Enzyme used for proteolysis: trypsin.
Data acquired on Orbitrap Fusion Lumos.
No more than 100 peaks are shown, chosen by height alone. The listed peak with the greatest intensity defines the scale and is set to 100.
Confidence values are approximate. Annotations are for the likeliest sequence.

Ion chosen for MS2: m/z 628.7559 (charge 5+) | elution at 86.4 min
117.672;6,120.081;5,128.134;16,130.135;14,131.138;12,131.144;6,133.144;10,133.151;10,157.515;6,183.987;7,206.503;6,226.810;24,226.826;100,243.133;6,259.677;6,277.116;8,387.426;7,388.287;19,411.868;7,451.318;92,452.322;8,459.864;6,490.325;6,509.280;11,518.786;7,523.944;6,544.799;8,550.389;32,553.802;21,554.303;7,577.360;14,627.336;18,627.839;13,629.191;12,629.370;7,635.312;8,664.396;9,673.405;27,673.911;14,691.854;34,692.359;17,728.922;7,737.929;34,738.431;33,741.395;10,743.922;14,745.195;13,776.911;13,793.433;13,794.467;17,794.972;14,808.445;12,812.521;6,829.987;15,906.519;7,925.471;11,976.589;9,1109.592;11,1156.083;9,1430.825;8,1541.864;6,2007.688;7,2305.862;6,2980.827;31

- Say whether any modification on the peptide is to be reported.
  Reportable modification: yes; a TMTpro tag on K3 and a TMTpro tag on K23.

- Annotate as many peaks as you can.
  y1 451.318
y2 550.389
y6 976.589
y9^2 673.405
y10^2 737.929
y11^2 794.467
y12^2 829.987
b3 577.360
b4 664.396
b5 793.433
b6 906.519
b8^2 553.802
b10^2 691.854
b11^2 741.395
b12^2 776.911
y10-H2O^2 728.922
b7-H2O^2 509.280
b8-H2O^2 544.799
EL internal 243.133
FE internal 277.116
GK[TMTpro] internal 490.325
imm(F) 120.081
reporter 128.134
reporter 130.135
reporter 131.138
reporter 131.144
reporter 133.144
reporter 133.151
y1+i 452.322
b8^2+i 554.303
y9^2+i 673.911
b10^2+i 692.359
y10^2+i 738.431
y11^2+i 794.972

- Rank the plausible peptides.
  {"SGK[TMTpro]SELEAFEVALENVRPTVEVK[TMTpro]": "99%"}

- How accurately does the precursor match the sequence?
  With a calculated m/z of 628.7557, the error comes to +0.3 ppm.

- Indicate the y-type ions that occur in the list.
  y1, y2, y6, y9, y10, y11 and y12.

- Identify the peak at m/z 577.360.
  The ion b3 gives the peak at m/z 577.360; it corresponds to the first 3 residues (SGK), charge 1+.

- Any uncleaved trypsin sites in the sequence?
  1 found, after K3.